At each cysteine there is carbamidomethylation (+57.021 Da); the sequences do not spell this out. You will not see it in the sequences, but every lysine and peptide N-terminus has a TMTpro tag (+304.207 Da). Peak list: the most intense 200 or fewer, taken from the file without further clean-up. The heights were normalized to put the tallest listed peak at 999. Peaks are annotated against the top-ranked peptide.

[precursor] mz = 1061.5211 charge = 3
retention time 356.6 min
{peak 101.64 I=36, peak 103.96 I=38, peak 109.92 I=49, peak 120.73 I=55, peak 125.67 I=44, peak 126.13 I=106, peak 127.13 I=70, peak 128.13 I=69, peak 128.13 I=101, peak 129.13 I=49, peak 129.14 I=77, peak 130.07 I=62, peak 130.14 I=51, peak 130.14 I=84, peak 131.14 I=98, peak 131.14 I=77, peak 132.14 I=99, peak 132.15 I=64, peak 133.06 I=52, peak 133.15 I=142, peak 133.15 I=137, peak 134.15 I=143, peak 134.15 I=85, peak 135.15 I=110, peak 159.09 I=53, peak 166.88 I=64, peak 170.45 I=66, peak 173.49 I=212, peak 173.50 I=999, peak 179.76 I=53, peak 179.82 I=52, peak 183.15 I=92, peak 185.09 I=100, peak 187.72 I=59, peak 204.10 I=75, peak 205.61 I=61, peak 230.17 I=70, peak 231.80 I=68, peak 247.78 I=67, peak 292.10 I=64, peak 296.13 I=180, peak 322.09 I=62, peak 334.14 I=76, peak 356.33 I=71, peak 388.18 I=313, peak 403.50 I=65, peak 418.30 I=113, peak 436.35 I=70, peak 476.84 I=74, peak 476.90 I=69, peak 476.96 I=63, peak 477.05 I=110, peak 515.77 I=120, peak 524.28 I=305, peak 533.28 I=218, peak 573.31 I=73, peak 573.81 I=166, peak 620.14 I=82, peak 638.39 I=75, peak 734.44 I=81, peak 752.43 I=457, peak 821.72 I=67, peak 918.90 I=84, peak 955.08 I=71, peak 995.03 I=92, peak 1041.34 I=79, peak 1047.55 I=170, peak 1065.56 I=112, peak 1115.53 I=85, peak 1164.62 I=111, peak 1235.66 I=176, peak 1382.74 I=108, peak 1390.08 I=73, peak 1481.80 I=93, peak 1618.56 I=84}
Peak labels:
y2 204.10
y4 388.18
b1 418.30
b3 638.39
b4 752.43
b7 1065.56
b8 1164.62
b9 1235.66
b10 1382.74
b11 1481.80
b7-H2O 1047.55
imm. W 159.09
reporter 126.13
reporter 127.13
reporter 128.13
reporter 128.13
reporter 129.13
reporter 129.14
reporter 130.14
reporter 130.14
reporter 131.14
reporter 131.14
reporter 132.14
reporter 132.15
reporter 133.15
reporter 133.15
reporter 134.15
reporter 134.15
reporter 135.15
First choice: IGYNPDTVAFVPISGWNGDNMLEPSAN (high, 90%)
PTMs: only the fixed ones
Monoisotopic mass: 3181.5351 Da
Precursor error: +2.0 ppm
Matched intensity: 41%
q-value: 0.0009
Protein: Elongation factor 1-alpha 1 (Eef1a1, P10126)
Species: Mus musculus
Neutral mass: 3181.541 Da
Cleavage: one end was not made by the enzyme
Residues the ladder does not order: G2-Y3, P5-T7, P12-E23, P24-S25, A26-N27

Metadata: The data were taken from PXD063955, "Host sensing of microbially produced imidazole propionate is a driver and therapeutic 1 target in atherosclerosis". The sample analysed here came from Mus musculus. Peptides were produced with trypsin as the protease. Setup: Orbitrap Fusion, HCD.